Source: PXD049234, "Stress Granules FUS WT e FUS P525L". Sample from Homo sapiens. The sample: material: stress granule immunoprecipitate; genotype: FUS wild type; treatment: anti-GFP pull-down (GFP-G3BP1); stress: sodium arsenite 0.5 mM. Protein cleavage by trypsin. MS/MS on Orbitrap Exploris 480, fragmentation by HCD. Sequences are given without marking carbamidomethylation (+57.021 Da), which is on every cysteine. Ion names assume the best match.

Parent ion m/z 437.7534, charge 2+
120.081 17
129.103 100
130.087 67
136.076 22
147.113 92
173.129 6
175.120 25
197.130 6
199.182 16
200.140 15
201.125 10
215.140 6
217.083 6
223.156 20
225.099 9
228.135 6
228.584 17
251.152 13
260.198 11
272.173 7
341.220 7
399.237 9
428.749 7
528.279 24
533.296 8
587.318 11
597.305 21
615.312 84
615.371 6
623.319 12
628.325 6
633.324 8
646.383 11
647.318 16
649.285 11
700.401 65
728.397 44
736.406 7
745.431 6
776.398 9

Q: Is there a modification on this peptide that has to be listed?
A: No modification to report.

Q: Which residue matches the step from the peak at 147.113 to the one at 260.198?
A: The residue mass of leucine or isoleucine (L/I) is 113.084, which matches the gap of 113.085.

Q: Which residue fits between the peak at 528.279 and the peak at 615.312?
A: Gap of 87.033 observed, consistent with residue mass 87.032 for serine (S).

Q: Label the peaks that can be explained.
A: y1-H2O (129.103), y1 (147.113), b5 (615.312), y1-NH3 (130.087), a6 (700.401), b6 (728.397), b4 (528.279), b5-H2O (597.305), y2 (260.198), a5 (587.318), SI internal (201.125), b3 (399.237), precursor-H2O++ (428.749), SI-CO internal (173.129), ES internal (217.083)

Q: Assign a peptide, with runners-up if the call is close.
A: RLEESIK
Confidence: 98%
Runners-up: none close

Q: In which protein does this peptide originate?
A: CDK5 regulatory subunit-associated protein 2 (CDK5RAP2, Q96SN8), residues 1408 to 1414.

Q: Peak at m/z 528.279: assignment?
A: m/z 528.279 is b4: the first 4 residues (RLEE), charge 1+.